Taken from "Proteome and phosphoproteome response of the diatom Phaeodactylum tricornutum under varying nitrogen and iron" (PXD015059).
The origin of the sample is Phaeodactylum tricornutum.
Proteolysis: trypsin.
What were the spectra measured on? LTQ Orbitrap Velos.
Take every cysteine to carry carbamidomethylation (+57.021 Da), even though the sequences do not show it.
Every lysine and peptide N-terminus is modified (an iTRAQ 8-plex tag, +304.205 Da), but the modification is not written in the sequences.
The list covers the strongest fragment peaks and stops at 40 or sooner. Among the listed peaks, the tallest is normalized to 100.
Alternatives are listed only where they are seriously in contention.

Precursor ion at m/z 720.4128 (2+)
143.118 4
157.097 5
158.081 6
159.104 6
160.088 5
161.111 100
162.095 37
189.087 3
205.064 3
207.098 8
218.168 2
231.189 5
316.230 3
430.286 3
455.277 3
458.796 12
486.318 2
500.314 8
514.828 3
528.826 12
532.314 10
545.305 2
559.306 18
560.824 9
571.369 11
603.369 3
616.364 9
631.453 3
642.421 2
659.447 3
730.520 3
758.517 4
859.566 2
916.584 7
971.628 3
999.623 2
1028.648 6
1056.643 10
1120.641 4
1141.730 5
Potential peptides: {"RVVVTGM(+15.99)GITS": 0.99}
Modified residues: oxidation on M7
Chemical formula: C54[13C]7H110N17[15N]O19S
Mass error: -0.7 ppm
Explained intensity: 25%
Source protein: Nodulation protein E (PTTT1_LOCUS35120, A0A8J9SRF5)
Precursor neutral mass: 1438.811 Da
Order not shown by the fragments: R1-V3, T10-S11
Ion assignments: 189.087 -> y2-H2O | 207.098 -> y2 | 430.286 -> b5++ | 458.796 -> b6++ | 532.314 -> b7++ | 560.824 -> b8++ | 631.453 -> a3 | 642.421 -> b3-NH3 | 659.447 -> b3 | 730.520 -> a4 | 758.517 -> b4 | 859.566 -> b5 | 916.584 -> b6 | 999.623 -> b7-CH4SO | 1056.643 -> b8-CH4SO | 1120.641 -> b8